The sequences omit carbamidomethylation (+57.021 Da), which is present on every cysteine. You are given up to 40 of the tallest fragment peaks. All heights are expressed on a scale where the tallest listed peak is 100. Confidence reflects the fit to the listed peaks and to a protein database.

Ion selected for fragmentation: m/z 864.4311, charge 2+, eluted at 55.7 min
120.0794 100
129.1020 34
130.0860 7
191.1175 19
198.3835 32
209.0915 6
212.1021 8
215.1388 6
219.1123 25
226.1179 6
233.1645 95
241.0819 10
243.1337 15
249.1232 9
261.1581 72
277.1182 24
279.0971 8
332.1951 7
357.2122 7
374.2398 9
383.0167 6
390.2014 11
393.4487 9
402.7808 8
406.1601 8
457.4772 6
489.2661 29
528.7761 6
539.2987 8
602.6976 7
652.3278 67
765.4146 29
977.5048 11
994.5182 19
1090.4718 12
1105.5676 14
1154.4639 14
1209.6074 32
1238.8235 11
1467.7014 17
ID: LFEESQQTIYDLNK
Probability correct: 0.90
Competing matches: nothing close
PTMs: none; Error: +3.6 ppm; Bonds covered: 9 of 13; Observed mass: 1726.848 Da; Residues whose order the peaks leave open: L1-F2, S5-Q6, Q7-T8, N13-K14
Fragment ions: F immonium (120.0794), a2 (233.1645), b2 (261.1581), y5 (652.3278), y1-H2O (129.1020), y10 (1209.6074), y6 (765.4146), y4 (489.2661), int(FE) (277.1182), y8 (994.5182), b12 (1467.7014), b3 (390.2014), y3 (374.2398), int(FE-CO) (249.1232), int(YD) (279.0971), int(FEE) (406.1601), y3-NH3 (357.2122), y1-NH3 (130.0860), int(TI) (215.1388)

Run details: The sample derives from Schistosoma mansoni. Recorded for this sample: material: esophageal fragment of adult worm; time: adult, 45 days after mouse infection. Proteolysis: trypsin. The data come from Q Exactive HF.